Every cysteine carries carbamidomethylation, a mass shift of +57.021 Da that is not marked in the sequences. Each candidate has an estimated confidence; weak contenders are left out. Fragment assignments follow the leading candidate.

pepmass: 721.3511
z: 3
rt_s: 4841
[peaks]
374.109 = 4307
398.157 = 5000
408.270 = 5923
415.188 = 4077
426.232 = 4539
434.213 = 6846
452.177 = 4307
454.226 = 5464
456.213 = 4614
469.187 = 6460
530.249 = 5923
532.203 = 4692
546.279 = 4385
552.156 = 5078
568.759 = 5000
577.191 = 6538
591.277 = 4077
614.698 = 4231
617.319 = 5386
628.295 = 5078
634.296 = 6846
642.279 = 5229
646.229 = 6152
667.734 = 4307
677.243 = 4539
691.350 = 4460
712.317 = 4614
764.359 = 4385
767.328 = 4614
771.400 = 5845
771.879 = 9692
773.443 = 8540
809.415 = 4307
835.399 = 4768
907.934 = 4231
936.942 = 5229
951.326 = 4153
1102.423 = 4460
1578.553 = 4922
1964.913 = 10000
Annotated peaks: 771.400 -> y7-64 | 617.319 -> y5 | 568.759 -> y10-18^2 | 835.399 -> y7 | 546.279 -> y4 | 764.359 -> y6
Call: VVPGADLIENGFDAM[+15.9949]AEELR, 60%; something unlisted, 40%
Neutral mass: 2161.031 Da

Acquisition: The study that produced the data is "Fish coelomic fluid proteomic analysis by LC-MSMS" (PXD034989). Protein digestion was performed with trypsin. Which instrument? timsTOF Pro.